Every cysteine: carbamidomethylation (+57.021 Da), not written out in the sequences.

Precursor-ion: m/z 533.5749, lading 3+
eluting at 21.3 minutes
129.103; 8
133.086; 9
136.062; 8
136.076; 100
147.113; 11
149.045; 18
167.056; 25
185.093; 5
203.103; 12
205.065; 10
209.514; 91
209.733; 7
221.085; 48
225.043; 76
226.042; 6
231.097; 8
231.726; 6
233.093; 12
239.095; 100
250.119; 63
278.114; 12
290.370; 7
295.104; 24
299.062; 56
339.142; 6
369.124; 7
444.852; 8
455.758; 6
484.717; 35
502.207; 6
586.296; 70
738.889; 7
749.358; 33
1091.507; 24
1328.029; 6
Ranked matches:
#1 NYTEGGDLYGGSHTK (prob. 90%)
Mods: none
Molecular formula: C68H99N19O26
Calculated mass: 1597.7009 Da
Precursor mass error: +1.3 ppm
Share of listed intensity explained: 35%
Cleavages seen: 5 of 14
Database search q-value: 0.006
Protein match: Uncharacterized protein (H16_A1359, Q0KBX4)
Location: 27-41
Organism: Cupriavidus necator
Stretches of unproven order: N1-Y2, T3-E4, G5-L8, G10-T14
Marked peaks: {"y1": 147.113, "y6": 586.296, "y7": 749.358, "y11": 1091.507, "b2": 278.114, "y1-H2O": 129.103, "a2": 250.119, "internal-GGSH": 339.142, "Y immonium": 136.076}

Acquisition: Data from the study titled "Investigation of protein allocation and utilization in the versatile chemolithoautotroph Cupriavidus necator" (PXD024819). Sample organism: Cupriavidus necator H16. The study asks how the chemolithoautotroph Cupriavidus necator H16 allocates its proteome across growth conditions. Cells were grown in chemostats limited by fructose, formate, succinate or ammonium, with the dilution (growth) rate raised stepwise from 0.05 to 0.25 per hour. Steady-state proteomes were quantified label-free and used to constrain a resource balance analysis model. Conditions of this sample: strain: H16 (DSM 428); genome: GCA_000009285.2; material: whole cells; setting: chemostat steady state; medium: minimal medium, ammonium limitation (fructose carbon source); dilution rate: 0.25 per hour. The sample was digested using trypsin. Acquisition details: instrument Q Exactive HF, fragmentation HCD.